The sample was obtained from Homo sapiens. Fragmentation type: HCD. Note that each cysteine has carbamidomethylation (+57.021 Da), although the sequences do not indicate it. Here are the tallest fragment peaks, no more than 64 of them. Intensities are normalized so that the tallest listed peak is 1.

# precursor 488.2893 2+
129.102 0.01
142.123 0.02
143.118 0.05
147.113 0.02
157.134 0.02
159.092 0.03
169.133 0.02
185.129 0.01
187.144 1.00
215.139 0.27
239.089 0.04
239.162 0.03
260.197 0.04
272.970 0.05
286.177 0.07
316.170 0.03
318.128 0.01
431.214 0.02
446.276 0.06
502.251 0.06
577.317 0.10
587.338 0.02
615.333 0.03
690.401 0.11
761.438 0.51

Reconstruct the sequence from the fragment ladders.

Charge 2+ and m/z 488.2893 put the neutral mass of the precursor at 974.564 Da.

Starting from water plus a proton (19.018), the y series reads from the C-terminus:
y1 147.113: +128.095 = K
y2 260.197: +113.084 = L/I
y3 446.276: +186.079 = W
y4 577.317: +131.041 = M
y5 690.401: +113.084 = L/I
y6 761.438: +71.037 = A
Delta (MH+ - last y): 214.13 = a gap that may be L/I + T (this step gives no order)

b series, read from the N-terminus, starting from a proton (1.007):
b2 215.139: +214.132 = a gap that may be L/I + T (this step gives no order)
b3 286.177: +71.038 = A

Result: <gap 214.132>ALMWLK, incomplete where a mass is shown. Leu and Ile weigh the same, so both are written L.

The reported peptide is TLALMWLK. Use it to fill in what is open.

214.132 Da is TL, whose residues add up to 214.132.
Total: 974.562 Da calculated, 974.564 Da from the precursor.

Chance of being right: 99%
Ion assignments: 147.11 [y1]; 260.20 [y2]; 446.28 [y3]; 577.32 [y4]; 690.40 [y5]; 761.44 [y6]; 215.14 [b2]; 286.18 [b3]; 129.10 [y1-H2O]; 187.14 [a2]; 157.13 [int LA-CO]; 185.13 [int LA]; 316.17 [int ALM]; 318.13 [int MW]; 431.21 [int LMW]; 502.25 [int ALMW]; 159.09 [immonium W]